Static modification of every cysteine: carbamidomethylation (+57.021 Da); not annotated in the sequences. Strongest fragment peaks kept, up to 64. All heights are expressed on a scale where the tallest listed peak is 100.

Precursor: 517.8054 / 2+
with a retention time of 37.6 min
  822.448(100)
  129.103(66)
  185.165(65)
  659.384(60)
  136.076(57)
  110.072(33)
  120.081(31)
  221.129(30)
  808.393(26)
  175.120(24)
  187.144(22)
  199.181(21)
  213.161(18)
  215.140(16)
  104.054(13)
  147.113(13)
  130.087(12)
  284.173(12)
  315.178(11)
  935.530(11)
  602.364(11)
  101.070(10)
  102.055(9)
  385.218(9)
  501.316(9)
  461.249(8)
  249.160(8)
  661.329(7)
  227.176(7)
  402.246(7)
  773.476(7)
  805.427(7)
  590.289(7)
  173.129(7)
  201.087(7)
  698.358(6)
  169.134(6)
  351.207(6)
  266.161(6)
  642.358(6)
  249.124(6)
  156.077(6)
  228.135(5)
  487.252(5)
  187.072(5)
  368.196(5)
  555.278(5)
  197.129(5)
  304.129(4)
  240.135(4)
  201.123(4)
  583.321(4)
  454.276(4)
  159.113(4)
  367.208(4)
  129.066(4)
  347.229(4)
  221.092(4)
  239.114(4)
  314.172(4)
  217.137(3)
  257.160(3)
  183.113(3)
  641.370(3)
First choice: VLYGTVQVR
Estimated confidence: near certain, 99%
Mods: none
Theoretical neutral mass: 1033.5920 Da
Bond coverage: 7 of 8
Protein match: HutD family protein (FUT82_07375, A0A0B7GVX5)
Measured neutral mass: 1033.596 Da
Fragment assignments: imm(Q) at 101.070, imm(Y) at 136.076, int(TV-CO) at 173.129, y1 at 175.120, int(TV-H2O) at 183.113, a2 at 185.165, int(TV) at 201.123, b2 at 213.161, int(YG) at 221.092, int(VQ) at 228.135, y2-NH3 at 257.160, y3-NH3 at 385.218, y3 at 402.246, y4 at 501.316, y5 at 602.364, y6-H2O at 641.370, y6-NH3 at 642.358, y6 at 659.384, y7-NH3 at 805.427, y7 at 822.448, y8 at 935.530
Likely interfering peptide: IIFAEGGATR [z=2] - b2 at 227.176, y5 at 461.249, y6 at 590.289, y7 at 661.329, y8 at 808.393

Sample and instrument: Protein cleavage by trypsin. Instrument of acquisition: Q Exactive.